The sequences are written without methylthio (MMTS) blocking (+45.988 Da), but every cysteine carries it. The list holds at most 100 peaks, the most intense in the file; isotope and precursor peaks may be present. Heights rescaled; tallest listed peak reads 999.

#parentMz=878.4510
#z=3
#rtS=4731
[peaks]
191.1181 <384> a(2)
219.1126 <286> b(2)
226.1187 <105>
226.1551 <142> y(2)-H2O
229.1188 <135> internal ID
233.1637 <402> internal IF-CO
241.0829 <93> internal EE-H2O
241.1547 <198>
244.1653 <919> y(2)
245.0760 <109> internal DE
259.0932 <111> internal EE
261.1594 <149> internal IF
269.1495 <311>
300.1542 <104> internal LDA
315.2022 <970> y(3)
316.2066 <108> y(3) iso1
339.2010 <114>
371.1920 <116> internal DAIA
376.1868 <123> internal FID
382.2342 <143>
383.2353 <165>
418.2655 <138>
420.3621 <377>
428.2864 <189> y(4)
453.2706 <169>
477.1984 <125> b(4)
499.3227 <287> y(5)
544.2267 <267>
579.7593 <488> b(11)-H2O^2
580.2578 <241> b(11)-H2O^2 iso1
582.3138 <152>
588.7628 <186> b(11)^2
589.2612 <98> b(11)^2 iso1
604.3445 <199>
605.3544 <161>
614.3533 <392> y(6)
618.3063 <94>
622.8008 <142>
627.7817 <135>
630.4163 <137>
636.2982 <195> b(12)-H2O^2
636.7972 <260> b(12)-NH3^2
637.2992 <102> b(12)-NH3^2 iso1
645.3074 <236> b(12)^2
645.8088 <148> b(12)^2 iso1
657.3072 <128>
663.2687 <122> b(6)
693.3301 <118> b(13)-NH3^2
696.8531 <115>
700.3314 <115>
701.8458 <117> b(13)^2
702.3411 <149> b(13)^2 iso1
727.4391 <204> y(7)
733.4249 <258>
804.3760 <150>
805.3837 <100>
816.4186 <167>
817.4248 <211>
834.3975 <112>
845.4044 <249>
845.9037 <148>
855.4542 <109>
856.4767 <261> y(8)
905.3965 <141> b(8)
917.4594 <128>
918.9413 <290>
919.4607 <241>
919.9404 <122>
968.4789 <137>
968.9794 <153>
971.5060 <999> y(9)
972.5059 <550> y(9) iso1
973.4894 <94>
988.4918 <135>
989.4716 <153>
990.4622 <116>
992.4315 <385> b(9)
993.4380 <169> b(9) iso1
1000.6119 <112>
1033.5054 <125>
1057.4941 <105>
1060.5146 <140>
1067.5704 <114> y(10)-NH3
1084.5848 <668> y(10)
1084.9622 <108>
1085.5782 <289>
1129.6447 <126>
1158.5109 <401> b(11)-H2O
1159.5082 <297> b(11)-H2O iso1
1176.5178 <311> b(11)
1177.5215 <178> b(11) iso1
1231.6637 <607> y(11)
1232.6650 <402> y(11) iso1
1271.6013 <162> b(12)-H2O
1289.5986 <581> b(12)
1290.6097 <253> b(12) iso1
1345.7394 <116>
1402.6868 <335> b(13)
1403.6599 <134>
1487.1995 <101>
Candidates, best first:
1) AFEEADKNSPSIIFIDELDAIAPK	0.99
PTMs: none | Calculated mass: 2632.3272 Da | Error: +1.5 ppm | Cleavages seen: 17 of 23 | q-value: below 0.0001 | Stretches of unproven order: A1-F2, A5-D6, K7-N8, P10-S11, P23-K24

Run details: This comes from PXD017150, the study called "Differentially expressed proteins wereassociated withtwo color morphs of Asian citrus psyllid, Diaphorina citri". The sample analysed here came from Diaphorina citri. The proteins underwent trypsin digestion. MS instrument: Q Exactive.